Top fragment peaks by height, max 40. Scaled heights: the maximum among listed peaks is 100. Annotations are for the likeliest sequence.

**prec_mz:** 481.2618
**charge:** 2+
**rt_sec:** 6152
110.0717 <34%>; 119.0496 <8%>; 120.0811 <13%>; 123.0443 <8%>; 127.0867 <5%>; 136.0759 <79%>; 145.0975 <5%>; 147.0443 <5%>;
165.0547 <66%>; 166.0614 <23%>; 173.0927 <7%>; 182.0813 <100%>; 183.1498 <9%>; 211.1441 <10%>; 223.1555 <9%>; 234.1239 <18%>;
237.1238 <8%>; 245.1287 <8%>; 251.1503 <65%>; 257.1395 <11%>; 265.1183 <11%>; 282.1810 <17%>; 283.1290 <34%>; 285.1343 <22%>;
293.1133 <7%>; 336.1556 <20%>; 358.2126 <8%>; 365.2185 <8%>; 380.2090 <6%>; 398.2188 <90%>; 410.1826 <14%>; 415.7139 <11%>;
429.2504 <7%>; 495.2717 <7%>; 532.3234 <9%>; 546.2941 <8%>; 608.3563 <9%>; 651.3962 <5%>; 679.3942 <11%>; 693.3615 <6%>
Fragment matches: y1 +Y 182.0813; y2 +T 283.1290; b2 +IH 251.1503; b3 +F 398.2188; b4 +P 495.2717; b5 +L 608.3563; b6 +A 679.3942; y2-H2O 265.1183; y3-H2O 336.1556; y5-H2O 546.2941; y6-H2O 693.3615; y7-H2O²⁺ 415.7139; b3-H2O 380.2090; a2 223.1555; a6 651.3962; int(AT-CO) 145.0975; int(AT) 173.0927; int(PL-CO) 183.1498; int(PL) 211.1441; int(FP) 245.1287; int(HF-CO) 257.1395; int(PLA) 282.1810; int(HF) 285.1343; int(FPL) 358.2126; int(FPLA) 429.2504; imm H 110.0717; imm F 120.0811; imm Y 136.0759
Possible identities:
1. IHFPLATY - very strong, 99%
Elemental formula: C48H68N10O11
Calculated mass: 960.5069 Da
Intensity explained: 78%
Neutral mass: 960.509 Da
Termini: one end was not made by the enzyme

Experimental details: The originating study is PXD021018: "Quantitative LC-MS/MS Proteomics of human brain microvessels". The sample under study is from Homo sapiens. Conditions of this sample: material: brain microvessels; extract: tryptic peptides (FASP). Digestion protease: trypsin. The spectra come from Q Exactive HF, and fragmentation was by HCD.